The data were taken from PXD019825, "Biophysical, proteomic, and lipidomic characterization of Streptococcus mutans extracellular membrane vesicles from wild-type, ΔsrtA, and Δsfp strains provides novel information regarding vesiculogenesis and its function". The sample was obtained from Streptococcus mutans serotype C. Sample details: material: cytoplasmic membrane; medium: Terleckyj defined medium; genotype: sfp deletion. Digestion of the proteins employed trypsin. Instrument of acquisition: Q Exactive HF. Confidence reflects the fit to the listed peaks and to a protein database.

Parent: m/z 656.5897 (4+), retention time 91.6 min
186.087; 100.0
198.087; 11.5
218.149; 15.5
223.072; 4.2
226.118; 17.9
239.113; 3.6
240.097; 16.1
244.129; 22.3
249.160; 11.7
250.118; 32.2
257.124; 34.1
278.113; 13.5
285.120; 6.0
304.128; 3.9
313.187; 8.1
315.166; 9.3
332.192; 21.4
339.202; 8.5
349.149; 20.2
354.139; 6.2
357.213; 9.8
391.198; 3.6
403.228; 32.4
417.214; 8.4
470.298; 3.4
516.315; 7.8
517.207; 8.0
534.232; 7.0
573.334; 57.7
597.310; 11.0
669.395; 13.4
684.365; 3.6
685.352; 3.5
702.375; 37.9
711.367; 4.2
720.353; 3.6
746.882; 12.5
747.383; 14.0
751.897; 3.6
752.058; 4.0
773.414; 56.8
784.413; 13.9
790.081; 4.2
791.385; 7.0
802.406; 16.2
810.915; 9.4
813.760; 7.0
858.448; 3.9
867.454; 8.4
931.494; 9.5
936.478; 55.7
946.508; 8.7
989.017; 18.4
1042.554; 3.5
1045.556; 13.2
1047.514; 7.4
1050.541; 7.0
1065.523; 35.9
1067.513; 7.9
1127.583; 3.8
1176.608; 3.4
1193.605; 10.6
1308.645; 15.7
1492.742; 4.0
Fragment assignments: 186.087 b2, 218.149 y2, 239.113 b3-18, 240.097 b3-17, 244.129 int(DK), 250.118 int(NY-28), 257.124 b3, 278.113 int(NY), 313.187 int(LQA), 315.166 y3-17, 332.192 y3, 349.149 int(ANY), 354.139 b4-17, 357.213 int(IDK), 391.198 int(NYI), 403.228 y4, 470.298 int(IDKL), 516.315 y5, 517.207 b5-17, 534.232 b5, 573.334 y6, 597.310 y11(2+), 684.365 y7-18, 685.352 y7-17, 702.375 y7, 711.367 y13(2+), 746.882 y14(2+), 747.383 y14(2+)+i, 773.414 y8, 802.406 y15-17(2+), 810.915 y15(2+), 858.448 y16-18(2+), 867.454 y16(2+), 931.494 y17(2+), 936.478 y9, 989.017 y18(2+), 1045.556 y19(2+), 1047.514 y10-18, 1065.523 y10, 1193.605 y11, 1308.645 y12, 1492.742 y14
Top hit: NAANYIDKLQALDKEYAEGLANAK [0.99]
Calculated mass: 2622.3289 Da
Organism: Streptococcus mutans
Neutral mass: 2622.330 Da
Order not fixed by the main ion series: N1-A2, N4-Y5, A23-K24